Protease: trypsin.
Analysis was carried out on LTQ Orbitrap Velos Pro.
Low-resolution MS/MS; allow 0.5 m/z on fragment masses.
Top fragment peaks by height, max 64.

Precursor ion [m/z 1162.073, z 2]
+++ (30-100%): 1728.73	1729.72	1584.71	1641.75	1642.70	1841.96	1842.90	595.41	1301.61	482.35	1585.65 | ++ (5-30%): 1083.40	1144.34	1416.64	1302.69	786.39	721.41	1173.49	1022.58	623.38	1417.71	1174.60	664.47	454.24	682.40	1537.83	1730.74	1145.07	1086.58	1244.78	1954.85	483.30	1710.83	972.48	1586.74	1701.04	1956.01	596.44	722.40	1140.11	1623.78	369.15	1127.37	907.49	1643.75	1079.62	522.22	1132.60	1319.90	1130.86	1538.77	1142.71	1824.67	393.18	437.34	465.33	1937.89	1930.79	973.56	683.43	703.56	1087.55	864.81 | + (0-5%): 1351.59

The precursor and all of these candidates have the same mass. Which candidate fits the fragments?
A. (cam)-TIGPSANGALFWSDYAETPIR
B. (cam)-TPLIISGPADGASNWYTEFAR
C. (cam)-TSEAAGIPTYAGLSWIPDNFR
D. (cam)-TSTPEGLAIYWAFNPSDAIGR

Chosen: B ((cam)-TPLIISGPADGASNWYTEFAR).

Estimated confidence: fairly high, 90%
Fragment matches:
b3: 369.15
y3: 393.18
a4: 454.24
b4-NH3: 465.33
b4: 482.35
b4 M+1: 483.30
y4: 522.22
b5: 595.41
b5 M+1: 596.44
y5: 623.38
b6-H2O: 664.47
b6: 682.40
b6 M+1: 683.43
b7-H2O: 721.41
y6: 786.39
y16++: 864.81
b9: 907.49
y7: 972.48
y7 M+1: 973.56
b10: 1022.58
b11: 1079.62
y20++: 1083.40
y8: 1086.58
y8 M+1: 1087.55
b12-H2O: 1132.60
y9: 1173.49
y9 M+1: 1174.60
y10: 1244.78
y11: 1301.61
y11 M+1: 1302.69
b14: 1351.59
y12: 1416.64
y12 M+1: 1417.71
b15: 1537.83
b15 M+1: 1538.77
y14: 1584.71
y14 M+1: 1585.65
y15-H2O: 1623.78
y15: 1641.75
y15 M+1: 1642.70
b16: 1701.04
y16-H2O: 1710.83
y16: 1728.73
y16 M+1: 1729.72
y17: 1841.96
y17 M+1: 1842.90
b18: 1930.79
y18-NH3: 1937.89
y18: 1954.85
y18 M+1: 1956.01